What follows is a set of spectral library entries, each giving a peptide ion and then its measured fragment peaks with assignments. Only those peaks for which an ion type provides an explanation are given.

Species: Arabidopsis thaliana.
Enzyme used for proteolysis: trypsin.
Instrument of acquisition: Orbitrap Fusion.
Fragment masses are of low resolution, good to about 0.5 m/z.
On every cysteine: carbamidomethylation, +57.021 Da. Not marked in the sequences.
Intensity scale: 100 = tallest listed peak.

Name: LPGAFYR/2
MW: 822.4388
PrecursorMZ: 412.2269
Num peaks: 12
136.1 11 immonium Y
175.1 25 y1
183.2 8 a2
338.3 9 y2
355.8 45 y6++
485.3 13 y3
556.4 24 y4
557.3 5 y4 isotope
613.3 100 y5
614.3 39 y5 isotope
710.4 29 y6
711.4 12 y6 isotope
Match probability: 0.99

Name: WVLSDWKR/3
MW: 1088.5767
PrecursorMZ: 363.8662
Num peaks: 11
158.1 14 y1-NH3
159.1 100 immonium W
175.1 55 y1
245.1 21 y3++
258.1 27 a2
303.2 39 y2
345.9 96 y5++
489.3 36 y3
604.3 15 y4
691.4 37 y5
692.5 13 y5 isotope
Match probability: 0.99